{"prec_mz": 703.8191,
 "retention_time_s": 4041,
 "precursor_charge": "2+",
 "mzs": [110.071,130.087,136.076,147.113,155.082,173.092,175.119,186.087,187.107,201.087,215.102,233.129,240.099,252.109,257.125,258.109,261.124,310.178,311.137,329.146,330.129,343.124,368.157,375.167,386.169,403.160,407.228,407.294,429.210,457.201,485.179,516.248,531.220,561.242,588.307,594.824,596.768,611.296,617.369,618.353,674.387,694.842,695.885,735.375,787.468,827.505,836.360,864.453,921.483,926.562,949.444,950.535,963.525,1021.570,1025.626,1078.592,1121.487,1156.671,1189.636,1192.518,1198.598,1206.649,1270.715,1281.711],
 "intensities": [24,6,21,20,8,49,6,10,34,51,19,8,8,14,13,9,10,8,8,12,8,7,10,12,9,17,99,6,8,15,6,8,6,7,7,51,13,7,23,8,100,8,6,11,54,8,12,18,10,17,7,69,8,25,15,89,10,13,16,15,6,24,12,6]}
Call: DVAGDIFHQQC[Methylthio]K - probable, 90%
PTMs: methylthio (MMTS) blocking on C11
Chemical formula: C59H91N17O19S2
Calculated mass: 1405.6119 Da
Share of listed intensity explained: 14%
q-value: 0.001
Residues whose order the peaks leave open: D1-V2, G4-D5, F7-C11
Peak identities:
- H immonium, 110.071
- y(1)-17, 130.087
- y(1), 147.113
- a(2), 187.107
- b(2), 215.102
- y(9)^2+, 561.242
- y(10)^2+, 596.768
- y(6), 836.360
- y(7), 949.444
- y(9), 1121.487
- y(10), 1192.518
Looks chimeric with: HNMVVISPILER, charge 2, m/z 704.40; its peaks: y(1) 175.119, b(2) 252.109, y(7) 827.505, y(8) 926.562, y(10) 1156.671, y(11) 1270.715

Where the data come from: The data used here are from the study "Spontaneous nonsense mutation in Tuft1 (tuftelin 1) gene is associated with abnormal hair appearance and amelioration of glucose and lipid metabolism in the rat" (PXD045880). The origin of the sample is Rattus norvegicus. Conditions of this sample: strain: BXH6 recombinant inbred; material: liver; genotype: wild type. Digestion: trypsin. The instrument was Orbitrap Exploris 480, and the fragmentation method was HCD.